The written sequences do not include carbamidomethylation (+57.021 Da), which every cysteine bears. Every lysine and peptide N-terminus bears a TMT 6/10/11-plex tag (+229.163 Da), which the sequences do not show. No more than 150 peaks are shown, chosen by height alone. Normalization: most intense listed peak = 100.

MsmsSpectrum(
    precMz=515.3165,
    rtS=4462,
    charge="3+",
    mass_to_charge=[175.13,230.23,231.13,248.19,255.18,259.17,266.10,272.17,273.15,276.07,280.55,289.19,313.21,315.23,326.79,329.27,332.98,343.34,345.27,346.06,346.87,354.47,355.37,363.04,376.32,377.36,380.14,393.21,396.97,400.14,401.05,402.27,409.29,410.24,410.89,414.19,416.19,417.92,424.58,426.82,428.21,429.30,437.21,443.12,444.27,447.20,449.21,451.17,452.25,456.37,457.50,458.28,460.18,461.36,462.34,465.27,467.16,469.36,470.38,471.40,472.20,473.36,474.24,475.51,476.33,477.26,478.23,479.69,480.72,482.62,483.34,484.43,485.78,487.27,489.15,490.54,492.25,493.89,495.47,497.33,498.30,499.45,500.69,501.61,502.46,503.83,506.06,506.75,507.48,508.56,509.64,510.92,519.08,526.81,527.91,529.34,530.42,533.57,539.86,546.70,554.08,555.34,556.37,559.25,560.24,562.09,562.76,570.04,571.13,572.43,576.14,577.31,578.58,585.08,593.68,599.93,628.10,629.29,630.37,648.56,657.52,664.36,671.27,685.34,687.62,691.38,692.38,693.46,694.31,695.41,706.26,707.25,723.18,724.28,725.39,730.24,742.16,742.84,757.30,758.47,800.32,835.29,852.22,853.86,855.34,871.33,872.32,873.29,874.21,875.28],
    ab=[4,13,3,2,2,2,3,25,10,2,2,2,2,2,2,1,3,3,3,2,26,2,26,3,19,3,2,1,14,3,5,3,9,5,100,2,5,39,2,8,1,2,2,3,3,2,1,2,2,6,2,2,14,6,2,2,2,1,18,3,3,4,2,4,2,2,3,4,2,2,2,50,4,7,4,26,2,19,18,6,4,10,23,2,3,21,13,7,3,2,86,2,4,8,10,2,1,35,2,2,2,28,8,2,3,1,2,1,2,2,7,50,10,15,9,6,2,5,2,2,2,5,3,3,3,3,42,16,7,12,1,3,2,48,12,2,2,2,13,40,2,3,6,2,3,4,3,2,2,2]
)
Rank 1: LLVHQFSNK
Match probability: 99%
Chemical formula: C66[13C]8H120N16[15N]2O17 | Monoisotopic mass: 1542.9288 Da | Share of listed intensity explained: 43% | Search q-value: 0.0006 | Organism: Homo sapiens | Measured neutral mass: 1542.928 Da | Order not shown by the fragments: none
What each peak is:
m/z 343.34: b1
m/z 346.87: b4²⁺
m/z 376.32: y1
m/z 377.36: y1 13C
m/z 410.89: b5²⁺
m/z 456.37: b2
m/z 457.50: b2 13C
m/z 484.43: b6²⁺
m/z 495.47: y6²⁺
m/z 509.64: parent-H2O³⁺
m/z 527.91: b7²⁺
m/z 555.34: b3
m/z 556.37: b3 13C
m/z 577.31: y3
m/z 585.08: b8²⁺
m/z 692.38: b4
m/z 693.46: b4 13C
m/z 724.28: y4
m/z 725.39: y4 13C

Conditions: Species: Homo sapiens. Recorded for this sample: run type: fraction series; material: hiPSC-derived pancreatic endocrine cells and adult pancreatic islets (mixed in TMT pool); extract: basic pH reversed-phase peptide fraction. Enzyme used for proteolysis: trypsin. The spectra come from Orbitrap Fusion, and fragmentation was by CID. Fragments were measured at unit resolution, so match them within 0.5 m/z.